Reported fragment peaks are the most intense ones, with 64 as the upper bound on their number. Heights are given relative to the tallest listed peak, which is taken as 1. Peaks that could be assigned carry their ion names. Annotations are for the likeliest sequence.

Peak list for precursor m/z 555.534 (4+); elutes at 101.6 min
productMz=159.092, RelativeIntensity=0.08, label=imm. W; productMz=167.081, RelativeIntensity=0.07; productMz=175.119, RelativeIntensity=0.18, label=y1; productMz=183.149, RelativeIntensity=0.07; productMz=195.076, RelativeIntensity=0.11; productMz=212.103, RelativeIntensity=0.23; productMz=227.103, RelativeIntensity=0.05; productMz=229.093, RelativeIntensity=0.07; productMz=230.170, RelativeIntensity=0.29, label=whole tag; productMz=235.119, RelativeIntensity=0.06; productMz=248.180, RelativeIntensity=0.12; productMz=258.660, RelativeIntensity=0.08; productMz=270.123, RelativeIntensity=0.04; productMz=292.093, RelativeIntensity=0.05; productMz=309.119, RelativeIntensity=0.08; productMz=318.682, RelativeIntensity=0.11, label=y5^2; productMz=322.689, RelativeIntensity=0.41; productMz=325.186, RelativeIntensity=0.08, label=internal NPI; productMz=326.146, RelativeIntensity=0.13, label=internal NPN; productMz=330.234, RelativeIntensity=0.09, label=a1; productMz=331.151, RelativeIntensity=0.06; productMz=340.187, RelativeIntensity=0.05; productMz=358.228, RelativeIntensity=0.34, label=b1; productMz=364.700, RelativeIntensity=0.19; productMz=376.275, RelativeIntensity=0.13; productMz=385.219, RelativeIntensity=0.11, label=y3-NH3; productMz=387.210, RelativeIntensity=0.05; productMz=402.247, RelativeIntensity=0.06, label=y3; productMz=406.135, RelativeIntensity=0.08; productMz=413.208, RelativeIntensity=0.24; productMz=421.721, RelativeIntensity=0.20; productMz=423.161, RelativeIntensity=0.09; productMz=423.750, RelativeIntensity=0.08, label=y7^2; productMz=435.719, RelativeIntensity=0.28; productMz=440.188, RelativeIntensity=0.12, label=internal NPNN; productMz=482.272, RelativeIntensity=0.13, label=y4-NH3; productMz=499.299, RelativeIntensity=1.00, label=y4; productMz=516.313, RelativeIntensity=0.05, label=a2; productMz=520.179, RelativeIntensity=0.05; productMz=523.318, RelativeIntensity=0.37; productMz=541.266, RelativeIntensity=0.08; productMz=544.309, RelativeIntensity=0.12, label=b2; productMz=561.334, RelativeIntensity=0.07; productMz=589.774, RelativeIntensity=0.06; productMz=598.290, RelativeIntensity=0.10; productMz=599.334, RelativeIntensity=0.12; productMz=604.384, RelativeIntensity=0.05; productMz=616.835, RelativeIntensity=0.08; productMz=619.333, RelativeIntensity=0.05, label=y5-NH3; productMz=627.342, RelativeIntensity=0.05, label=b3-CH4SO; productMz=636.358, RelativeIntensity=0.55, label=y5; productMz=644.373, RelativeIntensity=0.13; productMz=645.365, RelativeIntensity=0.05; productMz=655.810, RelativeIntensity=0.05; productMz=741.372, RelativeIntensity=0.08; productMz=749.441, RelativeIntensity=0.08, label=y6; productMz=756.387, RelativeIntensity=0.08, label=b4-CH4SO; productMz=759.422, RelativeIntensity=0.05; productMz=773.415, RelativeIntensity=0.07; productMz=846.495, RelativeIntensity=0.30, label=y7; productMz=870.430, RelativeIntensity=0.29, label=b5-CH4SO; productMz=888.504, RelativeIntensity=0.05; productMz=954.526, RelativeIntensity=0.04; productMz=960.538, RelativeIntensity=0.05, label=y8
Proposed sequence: [TMT6plex]-QWM[Oxidation]ENPNNNPIHPNLR
Match confidence: highly likely
Modifications: a TMT 6/10/11-plex tag on the N-terminus and oxidation on M3; Elemental formula: C93[13C]4H148N29[15N]O28S; Intensity explained: 51%; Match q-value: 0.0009; Source protein: Aminopeptidase N (ANPEP, P15144); Order not shown by the fragments: M3-N8, N14-L15

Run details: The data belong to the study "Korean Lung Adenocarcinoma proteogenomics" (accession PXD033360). The sample derives from Homo sapiens. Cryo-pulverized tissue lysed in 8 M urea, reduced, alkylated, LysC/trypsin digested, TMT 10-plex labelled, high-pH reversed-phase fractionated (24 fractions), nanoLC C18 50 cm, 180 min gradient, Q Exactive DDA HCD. Sample details: material: lung tissue; clinical group: never-smoker lung adenocarcinoma without EGFR or ALK alteration; extract: tryptic peptides, high-pH reversed-phase fraction, global proteome; fraction: 14. Digestion: trypsin. MS2 spectra: HCD, acquired on Q Exactive.